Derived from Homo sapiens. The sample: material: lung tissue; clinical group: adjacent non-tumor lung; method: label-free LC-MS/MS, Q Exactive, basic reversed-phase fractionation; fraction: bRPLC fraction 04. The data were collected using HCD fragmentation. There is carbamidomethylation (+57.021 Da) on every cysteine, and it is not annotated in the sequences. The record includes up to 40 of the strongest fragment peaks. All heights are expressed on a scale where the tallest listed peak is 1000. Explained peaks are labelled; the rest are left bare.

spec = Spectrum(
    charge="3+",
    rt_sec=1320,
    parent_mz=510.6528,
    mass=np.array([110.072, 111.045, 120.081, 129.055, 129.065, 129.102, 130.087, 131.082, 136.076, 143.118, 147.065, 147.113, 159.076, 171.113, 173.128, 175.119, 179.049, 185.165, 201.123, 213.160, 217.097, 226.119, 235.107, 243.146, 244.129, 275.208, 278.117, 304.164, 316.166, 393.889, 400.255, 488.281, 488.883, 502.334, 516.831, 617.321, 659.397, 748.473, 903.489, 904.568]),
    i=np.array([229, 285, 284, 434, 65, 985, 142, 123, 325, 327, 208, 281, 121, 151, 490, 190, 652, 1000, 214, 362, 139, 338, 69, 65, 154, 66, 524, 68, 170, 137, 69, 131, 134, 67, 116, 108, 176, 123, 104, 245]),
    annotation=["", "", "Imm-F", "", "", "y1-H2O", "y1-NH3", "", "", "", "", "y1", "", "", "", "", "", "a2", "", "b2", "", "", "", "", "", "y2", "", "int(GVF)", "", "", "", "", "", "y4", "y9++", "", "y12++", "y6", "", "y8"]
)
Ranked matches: {"LVAVDKGVFVLNKK": "near certain"}
Mods: none
Error: +1.6 ppm
Intensity explained: 40%
Bond coverage: 7 of 13
Protein match: Complement C3 (C3, P01024)
Precursor neutral mass: 1528.937 Da